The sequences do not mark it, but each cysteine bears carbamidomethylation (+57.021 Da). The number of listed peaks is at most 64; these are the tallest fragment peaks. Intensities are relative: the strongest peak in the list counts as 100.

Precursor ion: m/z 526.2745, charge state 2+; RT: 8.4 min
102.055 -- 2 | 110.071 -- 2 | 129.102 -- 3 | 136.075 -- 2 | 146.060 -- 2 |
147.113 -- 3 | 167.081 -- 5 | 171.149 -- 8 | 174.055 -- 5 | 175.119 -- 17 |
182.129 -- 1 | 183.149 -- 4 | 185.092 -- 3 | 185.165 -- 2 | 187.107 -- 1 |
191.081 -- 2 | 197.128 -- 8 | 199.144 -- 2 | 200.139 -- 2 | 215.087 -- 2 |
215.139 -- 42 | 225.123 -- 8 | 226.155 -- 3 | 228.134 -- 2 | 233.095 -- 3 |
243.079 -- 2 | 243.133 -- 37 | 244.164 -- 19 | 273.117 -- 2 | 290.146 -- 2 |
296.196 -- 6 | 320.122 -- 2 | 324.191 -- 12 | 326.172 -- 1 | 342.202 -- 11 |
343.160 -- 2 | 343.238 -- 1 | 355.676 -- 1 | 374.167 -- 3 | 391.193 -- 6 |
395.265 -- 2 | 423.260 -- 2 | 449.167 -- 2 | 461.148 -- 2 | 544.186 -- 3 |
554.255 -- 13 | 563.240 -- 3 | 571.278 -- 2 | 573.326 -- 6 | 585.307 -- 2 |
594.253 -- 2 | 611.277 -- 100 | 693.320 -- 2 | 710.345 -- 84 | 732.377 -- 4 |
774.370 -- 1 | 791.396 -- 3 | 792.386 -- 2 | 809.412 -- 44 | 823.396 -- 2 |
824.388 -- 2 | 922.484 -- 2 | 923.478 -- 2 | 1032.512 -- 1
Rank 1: ELVVGYTDR
How sure: 0.99
Formula: C46H74N12O16
Calculated mass: 1050.5346 Da
Precursor mass error: -0.1 ppm
Intensity explained: 77%
Backbone bonds with an ion: 7 of 8
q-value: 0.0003
Labelled peaks:
611.28	y5
710.35	y6
809.41	y7
215.14	a2
243.13	b2
175.12	y1
554.26	y4
324.19	b3-H2O
342.20	b3
225.12	b2-H2O
171.15	VV-CO internal
391.19	y3
791.40	y7-H2O
374.17	y3-NH3
199.14	VV internal
290.15	y2
693.32	y6-NH3
594.25	y5-NH3
102.06	a1
136.08	imm Y
792.39	y7-NH3
273.12	y2-NH3
423.26	b4-H2O
355.68	y6++

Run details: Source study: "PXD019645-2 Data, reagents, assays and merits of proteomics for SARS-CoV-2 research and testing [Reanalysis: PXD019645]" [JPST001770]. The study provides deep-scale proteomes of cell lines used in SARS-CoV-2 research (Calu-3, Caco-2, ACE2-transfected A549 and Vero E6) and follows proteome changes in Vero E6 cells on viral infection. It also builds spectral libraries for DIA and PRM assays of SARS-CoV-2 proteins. Peptides were produced with trypsin as the protease. Instrument of acquisition: Orbitrap Fusion Lumos.